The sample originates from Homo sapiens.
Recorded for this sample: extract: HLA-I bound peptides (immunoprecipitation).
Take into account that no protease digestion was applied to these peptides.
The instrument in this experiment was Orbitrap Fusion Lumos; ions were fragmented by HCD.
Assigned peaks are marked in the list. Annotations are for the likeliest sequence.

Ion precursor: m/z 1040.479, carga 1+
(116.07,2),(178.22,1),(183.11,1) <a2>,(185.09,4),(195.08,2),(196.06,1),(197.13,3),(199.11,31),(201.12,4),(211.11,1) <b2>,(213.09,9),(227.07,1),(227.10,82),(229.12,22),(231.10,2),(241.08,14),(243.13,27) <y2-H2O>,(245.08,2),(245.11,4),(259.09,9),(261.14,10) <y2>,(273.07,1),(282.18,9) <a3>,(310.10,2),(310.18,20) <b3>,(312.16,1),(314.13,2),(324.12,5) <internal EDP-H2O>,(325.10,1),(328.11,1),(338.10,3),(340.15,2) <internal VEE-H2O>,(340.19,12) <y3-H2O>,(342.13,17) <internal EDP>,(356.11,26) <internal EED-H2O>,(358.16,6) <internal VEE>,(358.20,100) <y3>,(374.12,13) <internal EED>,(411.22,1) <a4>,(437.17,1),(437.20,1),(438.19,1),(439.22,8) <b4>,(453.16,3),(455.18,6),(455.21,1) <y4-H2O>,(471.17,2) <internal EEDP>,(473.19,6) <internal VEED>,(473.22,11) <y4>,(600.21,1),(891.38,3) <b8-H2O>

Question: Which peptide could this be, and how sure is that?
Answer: (-17.03)-QVVEEDPEL (99%)

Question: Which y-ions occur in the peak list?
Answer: y2, y3 and y4.

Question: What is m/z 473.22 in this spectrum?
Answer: That peak, m/z 473.22, is y4: the last 4 residues (DPEL), charge 1+.

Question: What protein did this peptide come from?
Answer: Polyunsaturated fatty acid 5-lipoxygenase (ALOX5, P09917), residues 498 to 506.